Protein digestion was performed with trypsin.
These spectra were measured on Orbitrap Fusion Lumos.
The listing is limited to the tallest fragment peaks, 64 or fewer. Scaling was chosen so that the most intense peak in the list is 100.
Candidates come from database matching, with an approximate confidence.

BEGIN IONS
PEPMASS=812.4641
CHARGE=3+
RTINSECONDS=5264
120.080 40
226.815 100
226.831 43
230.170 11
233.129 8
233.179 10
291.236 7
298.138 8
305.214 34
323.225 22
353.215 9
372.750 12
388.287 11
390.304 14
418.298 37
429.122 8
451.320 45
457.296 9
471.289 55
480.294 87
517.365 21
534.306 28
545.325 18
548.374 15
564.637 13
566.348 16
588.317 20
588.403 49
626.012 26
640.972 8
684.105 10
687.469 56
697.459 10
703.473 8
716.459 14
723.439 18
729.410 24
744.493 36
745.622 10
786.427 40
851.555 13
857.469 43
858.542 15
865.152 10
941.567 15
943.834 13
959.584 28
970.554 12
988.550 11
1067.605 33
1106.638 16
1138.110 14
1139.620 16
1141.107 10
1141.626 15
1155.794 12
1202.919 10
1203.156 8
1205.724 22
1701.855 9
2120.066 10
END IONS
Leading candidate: [TMTpro]-LVAVGNTFVYPIAGYS[Formyl]K[TMTpro] (0.90)
Precursor error: -2.2 ppm
Matched intensity: 45%
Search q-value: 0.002
Measured neutral mass: 2434.370 Da
Residues the ladder does not order: F8-V9
Peak labels: 451.320 y(1); 566.348 y(2); 729.410 y(3); 786.427 y(4); 857.469 y(5); 970.554 y(6); 1067.605 y(7); 534.306 y(7)(2+); 418.298 b(1); 517.365 b(2); 588.403 b(3); 687.469 b(4); 744.493 b(5); 858.542 b(6); 959.584 b(7); 1205.724 b(9); 941.567 b(7)-H2O; 390.304 a(1); 120.080 F immonium; 305.214 whole tag